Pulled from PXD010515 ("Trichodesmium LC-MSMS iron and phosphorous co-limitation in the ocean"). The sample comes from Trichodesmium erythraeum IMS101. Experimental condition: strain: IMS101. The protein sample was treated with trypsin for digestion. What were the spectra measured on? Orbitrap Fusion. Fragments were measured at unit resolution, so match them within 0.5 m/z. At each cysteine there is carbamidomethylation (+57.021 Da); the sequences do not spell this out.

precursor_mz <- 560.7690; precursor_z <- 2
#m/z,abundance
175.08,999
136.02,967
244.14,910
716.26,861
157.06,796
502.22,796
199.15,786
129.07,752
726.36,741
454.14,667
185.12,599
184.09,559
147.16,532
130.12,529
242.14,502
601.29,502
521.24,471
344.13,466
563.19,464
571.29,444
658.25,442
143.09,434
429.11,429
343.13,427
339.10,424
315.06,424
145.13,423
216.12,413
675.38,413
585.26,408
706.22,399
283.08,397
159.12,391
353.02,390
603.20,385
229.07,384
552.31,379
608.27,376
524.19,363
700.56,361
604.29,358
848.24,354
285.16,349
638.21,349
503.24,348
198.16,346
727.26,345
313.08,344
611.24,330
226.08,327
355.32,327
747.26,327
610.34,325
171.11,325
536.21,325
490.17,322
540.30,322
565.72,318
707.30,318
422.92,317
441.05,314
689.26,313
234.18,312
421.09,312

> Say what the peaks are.
ion	m/z
y1	147.16
y2	234.18
y4	454.14
y5	601.29
y6	716.26
b2	242.14
imm Y	136.02

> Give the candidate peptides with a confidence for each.
QLYDFGYSK, very strong

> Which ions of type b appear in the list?
b2.